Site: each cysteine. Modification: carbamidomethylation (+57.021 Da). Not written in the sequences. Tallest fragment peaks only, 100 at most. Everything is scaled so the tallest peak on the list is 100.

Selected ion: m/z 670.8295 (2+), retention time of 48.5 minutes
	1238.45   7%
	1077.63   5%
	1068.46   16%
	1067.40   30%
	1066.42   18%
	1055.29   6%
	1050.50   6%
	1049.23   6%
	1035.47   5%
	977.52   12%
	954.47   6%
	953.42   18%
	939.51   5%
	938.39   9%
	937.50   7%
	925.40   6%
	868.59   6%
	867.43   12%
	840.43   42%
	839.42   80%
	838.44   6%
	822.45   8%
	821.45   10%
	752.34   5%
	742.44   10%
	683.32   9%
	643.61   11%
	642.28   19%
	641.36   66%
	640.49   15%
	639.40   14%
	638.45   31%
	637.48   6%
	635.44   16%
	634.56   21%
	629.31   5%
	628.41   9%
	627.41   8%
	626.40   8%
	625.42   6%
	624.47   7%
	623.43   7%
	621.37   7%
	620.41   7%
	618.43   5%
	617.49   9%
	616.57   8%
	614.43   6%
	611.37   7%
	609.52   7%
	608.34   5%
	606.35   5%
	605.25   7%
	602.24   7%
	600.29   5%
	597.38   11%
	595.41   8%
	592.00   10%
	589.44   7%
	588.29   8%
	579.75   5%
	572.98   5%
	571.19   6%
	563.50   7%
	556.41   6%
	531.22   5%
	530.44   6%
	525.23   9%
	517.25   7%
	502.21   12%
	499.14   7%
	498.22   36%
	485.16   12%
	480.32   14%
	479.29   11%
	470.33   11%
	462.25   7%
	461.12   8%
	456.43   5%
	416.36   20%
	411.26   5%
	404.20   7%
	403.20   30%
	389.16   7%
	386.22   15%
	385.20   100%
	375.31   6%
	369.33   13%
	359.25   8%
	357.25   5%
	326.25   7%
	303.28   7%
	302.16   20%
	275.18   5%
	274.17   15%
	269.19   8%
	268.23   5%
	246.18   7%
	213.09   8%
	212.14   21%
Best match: LCNNPTPQFGGK(+8.01), 0.99
Matched intensity: 34% | Source protein: Thrombospondin-1 (THBS1, P07996) | Position in protein: 518-529 | Protein's organism: Homo sapiens | Measured neutral mass: 1339.644 Da
Annotation:
y(2) 212.14
y(3) 269.19
y(4) 416.36
y(6) 641.36
y(7) 742.44
y(8) 839.42
y(9) 953.42
y(10) 1067.40
b(2) 274.17
b(4) 502.21
b(8) 925.40
y(8)-H2O 821.45
y(10)-NH3 1050.50
b(4)-NH3 485.16
b(6)-NH3 683.32
a(2) 246.18
a(5) 571.19
y(6) isotope 642.28
y(8) isotope 840.43
y(9) isotope 954.47
y(10) isotope 1068.46

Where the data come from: Taxon: Homo sapiens. SILAC-labelled (light/medium/heavy) RPE-1 cells lysed in NP40 buffer; GFP nanotrap immunoisolation; pooled beads eluted in LDS buffer; SDS-PAGE separation; LC-MS/MS on LTQ Orbitrap Velos. Recorded for this sample: strain: RPE-1; material: cell lysate; extract: GFP nanotrap immunoprecipitation; silac channels: GFP (light), GFP-SNX3 (medium), GFP-SNX12 (heavy). Protease for the digest: trypsin. The fragmentation method was CID, and the measurements were made on LTQ Orbitrap Velos. The fragment scans are low resolution (about ±0.5 m/z).